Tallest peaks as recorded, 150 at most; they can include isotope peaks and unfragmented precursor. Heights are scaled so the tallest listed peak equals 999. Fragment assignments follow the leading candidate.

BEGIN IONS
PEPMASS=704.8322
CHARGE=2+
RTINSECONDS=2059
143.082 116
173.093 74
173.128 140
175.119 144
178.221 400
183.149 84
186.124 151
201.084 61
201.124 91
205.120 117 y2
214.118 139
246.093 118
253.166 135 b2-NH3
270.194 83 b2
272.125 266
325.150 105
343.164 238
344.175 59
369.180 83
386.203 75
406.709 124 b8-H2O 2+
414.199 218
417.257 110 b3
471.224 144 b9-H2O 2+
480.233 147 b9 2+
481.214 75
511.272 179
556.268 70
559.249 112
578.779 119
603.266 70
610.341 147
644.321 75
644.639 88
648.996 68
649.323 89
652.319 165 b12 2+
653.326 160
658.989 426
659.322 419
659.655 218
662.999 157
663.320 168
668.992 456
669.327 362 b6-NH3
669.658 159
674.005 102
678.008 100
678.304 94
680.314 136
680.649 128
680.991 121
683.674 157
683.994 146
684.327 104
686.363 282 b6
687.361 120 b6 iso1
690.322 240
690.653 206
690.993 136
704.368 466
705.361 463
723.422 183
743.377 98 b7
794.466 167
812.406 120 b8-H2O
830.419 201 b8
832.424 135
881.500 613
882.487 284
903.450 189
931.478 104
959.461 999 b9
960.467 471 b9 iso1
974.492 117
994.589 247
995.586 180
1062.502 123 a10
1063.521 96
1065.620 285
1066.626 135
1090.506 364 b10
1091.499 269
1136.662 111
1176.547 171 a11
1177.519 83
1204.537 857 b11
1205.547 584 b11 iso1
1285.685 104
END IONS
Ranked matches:
- LRFPGDGSEMNVS (prob. 99%)
Elemental formula: C59H93N17O21S
Monoisotopic mass: 1407.6453 Da
Error: +3.3 ppm
Explained intensity: 33%
Source protein: Uncharacterized protein (I4F81_004652, A0ACC3BWK5)
Likely interfering peptide: AAEAALSALVHQAR, charge 2, m/z 704.39; its peaks: b2 143.082, y1 175.119, b3 272.125, b4 343.164, b5 414.199, y4 511.272, y5 610.341, y7 794.466, y8 881.500, y9 994.589, y10 1065.620, y11 1136.662

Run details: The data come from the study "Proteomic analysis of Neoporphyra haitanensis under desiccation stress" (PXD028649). Organism(s): Pyropia haitanensis. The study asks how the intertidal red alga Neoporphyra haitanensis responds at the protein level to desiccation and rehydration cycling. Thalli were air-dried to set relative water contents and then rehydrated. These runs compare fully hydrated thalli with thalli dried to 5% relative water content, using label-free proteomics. Experimental condition: material: thalli; treatment: hydrated (control). The digesting enzyme was trypsin. The peptide ions were fragmented by HCD; the mass spectrometer was Orbitrap Fusion Lumos.